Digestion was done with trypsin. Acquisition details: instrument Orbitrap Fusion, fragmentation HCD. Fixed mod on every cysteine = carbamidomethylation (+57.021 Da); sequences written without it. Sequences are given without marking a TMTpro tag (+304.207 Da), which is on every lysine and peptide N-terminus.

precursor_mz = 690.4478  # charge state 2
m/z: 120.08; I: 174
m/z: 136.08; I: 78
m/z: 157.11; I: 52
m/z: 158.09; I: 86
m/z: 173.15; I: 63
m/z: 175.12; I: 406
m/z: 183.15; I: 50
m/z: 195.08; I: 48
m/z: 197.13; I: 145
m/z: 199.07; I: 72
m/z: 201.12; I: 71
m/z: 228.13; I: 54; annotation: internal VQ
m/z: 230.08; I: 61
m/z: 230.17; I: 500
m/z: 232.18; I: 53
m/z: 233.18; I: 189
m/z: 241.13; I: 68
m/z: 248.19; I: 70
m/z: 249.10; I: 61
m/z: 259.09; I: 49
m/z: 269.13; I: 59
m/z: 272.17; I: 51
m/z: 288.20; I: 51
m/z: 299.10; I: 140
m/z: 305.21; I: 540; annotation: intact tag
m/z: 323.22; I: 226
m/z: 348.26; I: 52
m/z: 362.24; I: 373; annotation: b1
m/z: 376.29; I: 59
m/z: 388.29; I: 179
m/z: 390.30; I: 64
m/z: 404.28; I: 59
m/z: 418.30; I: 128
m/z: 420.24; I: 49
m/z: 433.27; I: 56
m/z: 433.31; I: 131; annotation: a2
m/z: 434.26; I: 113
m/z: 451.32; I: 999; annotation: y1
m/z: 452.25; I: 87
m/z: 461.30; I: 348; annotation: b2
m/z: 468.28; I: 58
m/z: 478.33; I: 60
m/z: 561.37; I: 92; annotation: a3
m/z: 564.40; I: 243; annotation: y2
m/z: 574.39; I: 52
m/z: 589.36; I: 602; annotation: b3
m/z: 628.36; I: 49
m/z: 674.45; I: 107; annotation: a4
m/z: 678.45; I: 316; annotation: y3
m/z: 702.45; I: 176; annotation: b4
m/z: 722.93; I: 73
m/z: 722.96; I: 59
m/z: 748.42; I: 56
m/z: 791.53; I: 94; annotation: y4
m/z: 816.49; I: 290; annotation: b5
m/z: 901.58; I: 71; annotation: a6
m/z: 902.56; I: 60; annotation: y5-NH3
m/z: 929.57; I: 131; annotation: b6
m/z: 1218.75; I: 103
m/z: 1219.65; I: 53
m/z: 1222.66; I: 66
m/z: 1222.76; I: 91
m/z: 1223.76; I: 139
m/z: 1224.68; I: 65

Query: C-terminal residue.
It is lysine (K).

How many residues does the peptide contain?
7 amino acid residues.

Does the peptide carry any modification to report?
None.

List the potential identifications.
GVQINIK
Probability: 98%
Other candidates: n/a

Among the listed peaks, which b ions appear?
b1, b2, b3, b4, b5 and b6.

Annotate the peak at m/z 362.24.
The ion b1 gives the peak at m/z 362.24; it corresponds to the first residue (G), charge 1+.

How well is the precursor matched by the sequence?
Calc. m/z 690.4469, error +1.2 ppm.

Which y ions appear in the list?
y1, y2, y3 and y4.